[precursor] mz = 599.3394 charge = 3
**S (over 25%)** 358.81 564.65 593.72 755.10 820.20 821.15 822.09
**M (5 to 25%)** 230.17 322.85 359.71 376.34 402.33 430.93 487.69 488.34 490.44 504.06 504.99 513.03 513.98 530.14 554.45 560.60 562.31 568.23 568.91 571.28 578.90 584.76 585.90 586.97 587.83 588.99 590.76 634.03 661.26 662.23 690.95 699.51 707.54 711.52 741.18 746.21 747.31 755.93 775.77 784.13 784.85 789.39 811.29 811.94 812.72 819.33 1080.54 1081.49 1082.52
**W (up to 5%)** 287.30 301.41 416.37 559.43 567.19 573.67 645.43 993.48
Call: none found

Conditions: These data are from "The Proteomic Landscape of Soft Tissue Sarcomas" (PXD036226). The biological source of the sample is Homo sapiens. FFPE deparaffinisation, heat lysis, FASP trypsin digestion, TMT 11-plex labelling with pooled reference (131C), high-pH reversed-phase fractionation into 10 fractions, nanoLC on C18 50 cm, Orbitrap Fusion Lumos SPS-MS3. Experimental condition: material: formalin-fixed paraffin-embedded tumour tissue; clinical group: soft tissue sarcoma; mixed: 10 sarcoma patient samples plus pooled reference; fraction: high-pH fraction 04. Digestion of the proteins employed trypsin. Spectra were recorded on Orbitrap Fusion Lumos using CID fragmentation. Low-resolution MS/MS; allow 0.5 m/z on fragment masses.